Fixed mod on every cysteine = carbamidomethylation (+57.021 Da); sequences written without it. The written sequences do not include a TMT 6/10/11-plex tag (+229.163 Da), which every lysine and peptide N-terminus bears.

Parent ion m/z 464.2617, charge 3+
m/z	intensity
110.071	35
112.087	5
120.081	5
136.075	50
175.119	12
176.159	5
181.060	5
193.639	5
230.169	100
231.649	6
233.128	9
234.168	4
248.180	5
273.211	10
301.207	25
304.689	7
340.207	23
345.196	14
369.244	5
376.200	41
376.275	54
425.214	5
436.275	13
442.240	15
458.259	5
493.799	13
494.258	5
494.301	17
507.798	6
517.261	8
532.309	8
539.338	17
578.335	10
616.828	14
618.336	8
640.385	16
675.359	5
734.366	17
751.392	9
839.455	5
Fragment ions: y(1) (376.275), y(2) (539.338), y(3) (640.385), b(1)++ (193.639), b(4) (751.392), b(4)++ (376.200), b(2)-NH3 (532.309), b(4)-NH3 (734.366), precursor-H2O+++ (458.259), imm R-NH3 (112.087), imm Y (136.075), whole tag (230.169)
Hits: {"RYSDTYK": "99%"}
PTMs: only the fixed ones
Chemical formula: C57[13C]8H101N13[15N]2O18
Monoisotopic mass: 1389.7658 Da
Cleavages seen: 4 of 6
Observed mass: 1389.763 Da

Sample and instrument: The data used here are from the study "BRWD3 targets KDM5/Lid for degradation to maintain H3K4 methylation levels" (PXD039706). Sample from Drosophila melanogaster. Experimental condition: material: embryos; time: 18-24 h after egg laying; extract: anti-HA immunoprecipitation; mixed conditions: BRWD3-HA IP and Oregon-R control IP, 3 replicates each. Protein digestion was performed with trypsin. Mass spectrometer Orbitrap Fusion, fragmentation HCD.